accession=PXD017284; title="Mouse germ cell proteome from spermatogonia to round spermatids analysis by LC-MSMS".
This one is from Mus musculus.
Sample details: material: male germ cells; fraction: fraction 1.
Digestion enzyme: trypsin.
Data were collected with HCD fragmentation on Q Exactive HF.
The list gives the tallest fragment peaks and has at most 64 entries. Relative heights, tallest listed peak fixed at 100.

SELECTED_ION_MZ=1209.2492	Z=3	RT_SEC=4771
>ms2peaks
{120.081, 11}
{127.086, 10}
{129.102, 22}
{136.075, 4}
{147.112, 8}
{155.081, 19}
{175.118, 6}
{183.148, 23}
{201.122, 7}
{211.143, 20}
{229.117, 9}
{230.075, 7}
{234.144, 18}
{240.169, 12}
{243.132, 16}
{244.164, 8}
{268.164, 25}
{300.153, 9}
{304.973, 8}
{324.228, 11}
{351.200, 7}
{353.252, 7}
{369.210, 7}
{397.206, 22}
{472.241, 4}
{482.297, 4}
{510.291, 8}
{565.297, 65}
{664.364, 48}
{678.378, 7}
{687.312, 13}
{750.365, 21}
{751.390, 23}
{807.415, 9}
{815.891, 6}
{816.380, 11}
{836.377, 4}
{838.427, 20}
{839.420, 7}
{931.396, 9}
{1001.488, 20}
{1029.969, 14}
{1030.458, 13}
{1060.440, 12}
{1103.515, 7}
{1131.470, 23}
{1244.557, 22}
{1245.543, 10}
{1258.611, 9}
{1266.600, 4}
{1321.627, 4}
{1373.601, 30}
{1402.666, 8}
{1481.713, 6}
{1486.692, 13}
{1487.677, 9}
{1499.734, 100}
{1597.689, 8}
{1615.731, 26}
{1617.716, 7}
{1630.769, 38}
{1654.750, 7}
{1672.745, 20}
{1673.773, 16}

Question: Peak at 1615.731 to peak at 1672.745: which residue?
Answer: The residue mass of glycine (G) is 57.021, which matches the gap of 57.014.

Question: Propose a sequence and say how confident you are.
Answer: KLDDQSEDEALELEGPLIMPGSGSIYSSPGLYSK (99%)

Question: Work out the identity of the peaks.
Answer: 1499.734 = y15; 664.364 = y6; 1630.769 = y16; 1373.601 = b12; 1615.731 = b14; 268.164 = internal GPL; 751.390 = y7; 1131.470 = b10; 183.148 = internal PL-CO; 129.102 = y1-H2O; 397.206 = y3; 1244.557 = b11; 750.365 = y15++; 1672.745 = b15; 211.143 = internal PL; 838.427 = y8; 1001.488 = y9; 155.081 = internal GP; 234.144 = y2; 243.132 = internal LE; 1486.692 = b13; 687.312 = b12++; 1060.440 = b9; 324.228 = internal PLI; 816.380 = b7; 127.086 = internal GP-CO; 229.117 = internal LD; 1258.611 = y12; 931.396 = b8; 300.153 = internal LEG; 1402.666 = y14; 147.112 = y1; 510.291 = y4; 1103.515 = b20-H2O++; 201.122 = internal SI; 1654.750 = b15-H2O; 815.891 = y16++; 1481.713 = b28++; 472.241 = b4; 136.075 = imm(Y)

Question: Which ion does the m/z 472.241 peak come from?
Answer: mz=472.241; ion=b4; description=the first 4 residues (KLDD), charge 1+

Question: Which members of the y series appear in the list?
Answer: y1, y2, y3, y4, y6, y7, y8, y9, y12, y14, y15 and y16.

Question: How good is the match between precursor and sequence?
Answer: The expected m/z is 1209.2537, making the error -3.7 ppm.